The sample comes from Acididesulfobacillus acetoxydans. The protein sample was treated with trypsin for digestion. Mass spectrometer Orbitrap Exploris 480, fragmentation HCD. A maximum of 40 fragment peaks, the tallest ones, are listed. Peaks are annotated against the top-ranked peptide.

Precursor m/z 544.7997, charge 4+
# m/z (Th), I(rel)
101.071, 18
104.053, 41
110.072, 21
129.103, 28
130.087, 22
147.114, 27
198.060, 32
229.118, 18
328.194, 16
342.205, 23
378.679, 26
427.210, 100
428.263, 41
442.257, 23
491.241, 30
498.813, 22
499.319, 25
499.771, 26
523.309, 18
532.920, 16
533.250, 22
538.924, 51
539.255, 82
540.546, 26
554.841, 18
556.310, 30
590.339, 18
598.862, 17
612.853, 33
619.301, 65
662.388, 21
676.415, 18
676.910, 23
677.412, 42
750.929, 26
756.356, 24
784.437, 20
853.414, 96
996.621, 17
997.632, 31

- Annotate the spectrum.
  y4 at 491.241, y5 +Q at 619.301, y6 +H at 756.356, y6^2+ at 378.679, y7 +P at 853.414, y7^2+ at 427.210, b6^2+ at 328.194, b7 +E at 784.437, b8^2+ +V at 442.257, b9^2+ +D at 499.771, b10^2+ +L at 556.310, b11^2+ +L at 612.853, b12^2+ +V at 662.388, a2 at 101.071, precursor-NH3^4+ at 540.546, internal-EV at 229.118, internal-DLL at 342.205, immonium M at 104.053, immonium H at 110.072

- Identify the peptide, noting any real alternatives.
  AGLRKEEVDLLVPHQANMR (confidence 99%)

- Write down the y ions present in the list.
  y4, y5, y6 and y7.